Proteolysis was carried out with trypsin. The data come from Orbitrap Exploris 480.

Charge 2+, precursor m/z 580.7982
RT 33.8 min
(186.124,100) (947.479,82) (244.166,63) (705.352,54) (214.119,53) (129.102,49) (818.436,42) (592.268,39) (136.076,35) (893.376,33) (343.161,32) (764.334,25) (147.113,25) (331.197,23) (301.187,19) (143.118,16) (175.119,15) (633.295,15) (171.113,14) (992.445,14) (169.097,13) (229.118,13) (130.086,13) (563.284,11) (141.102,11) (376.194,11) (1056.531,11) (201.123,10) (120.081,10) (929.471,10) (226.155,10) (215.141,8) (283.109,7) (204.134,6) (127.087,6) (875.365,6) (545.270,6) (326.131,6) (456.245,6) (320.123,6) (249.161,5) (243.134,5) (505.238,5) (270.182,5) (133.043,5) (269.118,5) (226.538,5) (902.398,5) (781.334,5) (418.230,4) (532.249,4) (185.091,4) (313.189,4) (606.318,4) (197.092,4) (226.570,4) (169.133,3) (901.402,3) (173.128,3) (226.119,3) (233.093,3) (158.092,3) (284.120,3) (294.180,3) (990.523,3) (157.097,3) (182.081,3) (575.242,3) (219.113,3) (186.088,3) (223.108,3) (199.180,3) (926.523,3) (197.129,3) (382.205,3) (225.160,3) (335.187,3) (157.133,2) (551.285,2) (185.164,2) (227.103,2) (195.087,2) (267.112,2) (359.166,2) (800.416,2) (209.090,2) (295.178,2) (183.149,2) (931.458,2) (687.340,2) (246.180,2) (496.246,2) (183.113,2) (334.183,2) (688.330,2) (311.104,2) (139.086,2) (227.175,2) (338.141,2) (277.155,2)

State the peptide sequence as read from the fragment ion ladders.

The 2+ precursor at m/z 580.7982 corresponds to a neutral mass of 1159.582 Da.

y series from the C-terminal end, starting value H2O + H+ (19.018):
y1 175.119: +156.101 = R
y3 376.194: +201.075 = tentatively N + S, order unknown
y4 505.238: +129.044 = E
y5 592.268: +87.030 = S
y6 705.352: +113.084 = L/I
y7 818.436: +113.084 = L/I
y8 947.479: +129.043 = E
From the end of the y ladder to the whole peptide (MH+): 213.11 = tentatively G + R, or N + V, order unknown

Reading the b ions from the N-terminus, with a proton (1.007) as the start:
b2 214.119: +213.112 = tentatively G + R, or N + V, order unknown
b3 343.161: +129.042 = E
b4 456.245: +113.084 = L/I

Result: <gap 213.112>ELLSE<gap 201.075>R, incomplete where a mass is shown. L is written for L/I.

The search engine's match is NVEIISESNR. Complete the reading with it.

Gap 213.112 -> NV (213.111)
Gap 201.075 -> SN (201.075)
Whole peptide: calculated 1159.583 Da, measured 1159.582.

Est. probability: 0.99
Fragment ions:
y1-NH3 158.09
internal IS-CO 173.13
y1 175.12
internal IS-H2O 183.11
a2 186.12
b2-NH3 197.09
internal II-CO 199.18
internal IS 201.12
b2 214.12
internal II 227.18
internal VE 229.12
internal EI 243.13
b3-NH3 326.13
b3 343.16
y3-NH3 359.17
y3 376.19
b4 456.25
y4 505.24
y5-NH3 575.24
y5 592.27
y6-H2O 687.34
y6-NH3 688.33
y6 705.35
y7 818.44
y8-H2O 929.47
y8 947.48
Apparently also in the isolation window: GLVEMTNNER (2+, m/z 581.78): b2 171.11, b3 270.18, y4 532.25, y5 633.30, y6 764.33, y7 893.38, y8 992.45